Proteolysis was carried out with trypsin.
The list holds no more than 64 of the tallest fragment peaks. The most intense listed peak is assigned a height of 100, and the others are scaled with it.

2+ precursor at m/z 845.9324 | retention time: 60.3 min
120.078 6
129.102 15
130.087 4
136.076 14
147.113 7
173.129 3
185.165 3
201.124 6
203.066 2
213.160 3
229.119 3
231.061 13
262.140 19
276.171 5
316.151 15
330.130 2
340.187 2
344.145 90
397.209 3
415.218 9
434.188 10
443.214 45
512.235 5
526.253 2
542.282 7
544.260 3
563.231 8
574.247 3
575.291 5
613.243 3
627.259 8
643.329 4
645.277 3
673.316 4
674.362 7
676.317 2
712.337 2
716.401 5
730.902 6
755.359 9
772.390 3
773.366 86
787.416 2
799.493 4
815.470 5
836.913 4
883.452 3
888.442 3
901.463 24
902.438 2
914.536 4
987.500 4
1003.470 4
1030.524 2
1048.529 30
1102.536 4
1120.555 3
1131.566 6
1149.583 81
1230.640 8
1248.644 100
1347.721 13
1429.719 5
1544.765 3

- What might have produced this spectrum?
  DDLVVTFKPLEGDDK
Conf.: 99%

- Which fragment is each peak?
  - y1-H2O, 129.102
- y1-NH3, 130.087
- y1, 147.113
- int(VT-CO), 173.129
- int(LV-CO), 185.165
- int(VT), 201.124
- a2, 203.066
- int(LV), 213.160
- int(DL), 229.119
- b2, 231.061
- y2, 262.140
- int(FK), 276.171
- a3, 316.151
- int(PLE), 340.187
- b3, 344.145
- int(PLEG), 397.209
- a4, 415.218
- y4, 434.188
- b4, 443.214
- int(PLEGD), 512.235
- b5, 542.282
- y5, 563.231
- y10++, 575.291
- int(PLEGDD), 627.259
- b6, 643.329
- y12++, 674.362
- y6, 676.317
- y13++, 730.902
- y7-H2O, 755.359
- b7-H2O, 772.390
- y7, 773.366
- y8-H2O, 883.452
- y8, 901.463
- y9-H2O, 1030.524
- y9, 1048.529
- y10-H2O, 1131.566
- y10, 1149.583
- y11-H2O, 1230.640
- y11, 1248.644
- y12, 1347.721
- b13, 1429.719